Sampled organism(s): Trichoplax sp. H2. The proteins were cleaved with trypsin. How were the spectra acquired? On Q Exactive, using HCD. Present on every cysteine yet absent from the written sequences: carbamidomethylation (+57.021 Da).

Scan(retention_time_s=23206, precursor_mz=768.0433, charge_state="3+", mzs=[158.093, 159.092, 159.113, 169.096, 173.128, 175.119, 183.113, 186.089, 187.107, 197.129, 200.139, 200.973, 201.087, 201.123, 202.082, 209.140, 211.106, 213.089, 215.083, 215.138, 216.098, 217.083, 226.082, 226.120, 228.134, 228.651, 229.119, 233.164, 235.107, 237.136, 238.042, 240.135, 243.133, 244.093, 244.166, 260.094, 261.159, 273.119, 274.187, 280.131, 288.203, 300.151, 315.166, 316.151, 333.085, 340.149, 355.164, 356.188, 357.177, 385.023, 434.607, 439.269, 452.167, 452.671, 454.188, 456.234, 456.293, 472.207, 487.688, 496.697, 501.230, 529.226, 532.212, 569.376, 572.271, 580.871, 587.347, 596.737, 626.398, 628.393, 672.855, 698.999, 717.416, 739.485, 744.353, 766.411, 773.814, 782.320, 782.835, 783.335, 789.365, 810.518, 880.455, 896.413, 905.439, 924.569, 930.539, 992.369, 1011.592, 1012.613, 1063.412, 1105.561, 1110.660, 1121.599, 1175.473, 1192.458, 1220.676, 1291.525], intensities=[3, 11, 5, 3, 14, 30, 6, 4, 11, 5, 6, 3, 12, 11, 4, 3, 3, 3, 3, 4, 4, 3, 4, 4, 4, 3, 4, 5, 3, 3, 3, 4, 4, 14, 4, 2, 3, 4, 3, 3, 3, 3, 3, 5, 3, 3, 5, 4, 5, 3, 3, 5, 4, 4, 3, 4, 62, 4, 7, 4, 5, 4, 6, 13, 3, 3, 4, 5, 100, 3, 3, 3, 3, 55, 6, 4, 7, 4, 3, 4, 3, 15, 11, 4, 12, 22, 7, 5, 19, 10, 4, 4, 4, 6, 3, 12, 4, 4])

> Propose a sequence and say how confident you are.
QDIDGCMTAAEVSNALGLPALR
Confidence: confident, 98%

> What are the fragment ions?
y1-17 (158.093); internal VS-28 (159.113); internal PA (169.096); y1 (175.119); internal NA (186.089); internal VS (187.107); internal AE (201.087); internal DI-28 (201.123); internal SN (202.082); a2 (216.098); b2-18 (226.082); y4(2+) (228.651); internal DI (229.119); b2 (244.093); internal SNA (273.119); y2 (288.203); internal EVS (316.151); internal DGC (333.085); b3-17 (340.149); b3 (357.177); y4-17 (439.269); b4-18 (454.188); y4 (456.293); b4 (472.207); a5 (501.230); b5 (529.226); y5 (569.376); y6 (626.398); y7 (739.485); y8 (810.518); y9 (924.569); b9 (992.369); y10 (1011.592); b10 (1063.412); y11 (1110.660); b11 (1192.458); b12 (1291.525)

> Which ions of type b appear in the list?
b2, b3, b4, b5, b9, b10, b11 and b12.

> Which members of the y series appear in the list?
y1, y2, y4, y5, y6, y7, y8, y9, y10 and y11.

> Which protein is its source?
ADP-ribosylation factor-like protein 1 (TRIADDRAFT_51633, B3RK59, Trichoplax adhaerens), residues 128 to 149.